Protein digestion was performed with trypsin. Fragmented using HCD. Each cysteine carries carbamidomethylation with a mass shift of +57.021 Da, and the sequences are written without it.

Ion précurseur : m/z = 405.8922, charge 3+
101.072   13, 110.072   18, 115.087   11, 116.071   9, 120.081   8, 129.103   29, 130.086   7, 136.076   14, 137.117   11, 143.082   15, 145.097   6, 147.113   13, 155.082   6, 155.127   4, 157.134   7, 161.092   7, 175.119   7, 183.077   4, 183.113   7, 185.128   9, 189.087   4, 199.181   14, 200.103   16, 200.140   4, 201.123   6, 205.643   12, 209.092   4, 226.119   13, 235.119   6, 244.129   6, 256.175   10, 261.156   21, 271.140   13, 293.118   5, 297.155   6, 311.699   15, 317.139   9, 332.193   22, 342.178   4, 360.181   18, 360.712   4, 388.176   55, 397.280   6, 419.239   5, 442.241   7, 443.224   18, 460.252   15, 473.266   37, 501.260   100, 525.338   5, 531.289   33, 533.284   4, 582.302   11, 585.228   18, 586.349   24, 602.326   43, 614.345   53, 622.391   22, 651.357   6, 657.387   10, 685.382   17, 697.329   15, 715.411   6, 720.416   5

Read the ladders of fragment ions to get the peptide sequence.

Neutral mass 1214.655 Da (precursor m/z 405.8922, 3+).

y series, read from the C-terminus, starting from water plus a proton (19.018):
y1 147.113: +128.095 = K
y2 261.156: +114.043 = N
y3 332.193: +71.037 = A
y4 460.252: +128.059 = Q
y5 531.289: +71.037 = A
y6 602.326: +71.037 = A
y7 715.411: +113.085 = L/I
From the last y ion to the intact peptide (MH+): 500.25 = an unread stretch

b ions, from the N-terminus, starting at a proton (1.007):
b2 317.139: +316.132 = perhaps C(+57.02) + R (order unknown)
b3 388.176: +71.037 = A
b4 501.260: +113.084 = L/I
b5 614.345: +113.085 = L/I
b6 685.382: +71.037 = A

Sequence with mass gaps: <316.132>ALLAAQANK. L = Leu or Ile.

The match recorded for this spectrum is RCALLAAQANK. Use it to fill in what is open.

Gap 316.132 -> RC[+57.0215] (316.132)
Total: 1214.655 Da calculated, 1214.655 Da from the precursor.

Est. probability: 99%
Assignments: 147.11 is y1, 261.16 is y2, 332.19 is y3, 460.25 is y4, 531.29 is y5, 602.33 is y6, 715.41 is y7, 317.14 is b2, 388.18 is b3, 501.26 is b4, 614.35 is b5, 685.38 is b6, 129.10 is y1-H2O, 130.09 is y1-NH3, 244.13 is y2-NH3, 442.24 is y4-H2O, 443.22 is y4-NH3, 360.18 is a3, 473.27 is a4, 586.35 is a5, 657.39 is a6, 115.09 is internal AA-CO, 143.08 is internal AA, 157.13 is internal AL-CO, 185.13 is internal AL, 200.10 is internal AQ, 271.14 is internal AAQ, 342.18 is internal AAQA, 101.07 is imm. Q